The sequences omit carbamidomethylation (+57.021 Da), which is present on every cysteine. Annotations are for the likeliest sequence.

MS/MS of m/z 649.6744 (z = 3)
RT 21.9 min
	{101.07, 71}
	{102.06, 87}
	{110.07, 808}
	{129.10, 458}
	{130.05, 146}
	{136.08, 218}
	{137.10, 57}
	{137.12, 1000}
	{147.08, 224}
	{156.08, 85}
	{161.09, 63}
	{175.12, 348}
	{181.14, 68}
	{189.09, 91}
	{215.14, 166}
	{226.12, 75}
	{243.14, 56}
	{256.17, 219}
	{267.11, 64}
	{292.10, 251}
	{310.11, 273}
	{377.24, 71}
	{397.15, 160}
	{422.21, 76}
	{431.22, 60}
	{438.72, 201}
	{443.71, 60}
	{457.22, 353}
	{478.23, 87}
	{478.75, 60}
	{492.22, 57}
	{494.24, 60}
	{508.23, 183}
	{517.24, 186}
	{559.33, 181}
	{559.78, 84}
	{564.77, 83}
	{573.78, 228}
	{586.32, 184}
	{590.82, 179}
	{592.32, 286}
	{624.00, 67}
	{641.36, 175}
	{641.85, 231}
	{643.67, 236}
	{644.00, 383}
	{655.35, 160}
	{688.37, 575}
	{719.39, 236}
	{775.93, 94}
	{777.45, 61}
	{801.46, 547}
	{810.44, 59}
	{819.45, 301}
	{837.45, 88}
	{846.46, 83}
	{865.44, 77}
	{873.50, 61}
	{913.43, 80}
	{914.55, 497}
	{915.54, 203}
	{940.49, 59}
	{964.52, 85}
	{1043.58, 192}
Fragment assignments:
y1 +R: 175.12
y4 +QQK: 559.33
y5 +E: 688.37
y6 +L: 801.46
y7 +L: 914.55
y8 +E: 1043.58
y9++ +H: 590.82
y10++ +E: 655.35
y11++ +K: 719.39
y12++ +L: 775.93
y13++ +S: 819.45
y14+++ +H: 592.32
b3 +GDH: 310.11
b4 +S: 397.15
b9++: 517.24
b10++ +L: 573.78
y13-H2O++: 810.44
b3-H2O: 292.10
b5-H2O: 492.22
b8-H2O++: 443.71
b9-H2O++: 508.23
b10-H2O++: 564.77
parent-H2O+++: 643.67
parent-NH3+++: 644.00
int EL-CO: 215.14
int EL: 243.14
int EH: 267.11
imm. Q: 101.07
imm. E: 102.06
imm. H: 110.07
Best hit: GDHSLKEHELLEQQKR (secure, 99%)
Monoisotopic mass: 1945.9970 Da
Matched intensity: 57%
Backbone bonds with an ion: 12 of 15
Protein: Splicing factor 3B subunit 2 (SF3B2, Q13435)
Position in protein: 168-183

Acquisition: Sample species: Homo sapiens. Recorded for this sample: strain: MCF-7; material: cell lysate; method: SILAC, Q Exactive; silac pair: MCF-7 vs MCF-7 control. Fragmentation was done with HCD.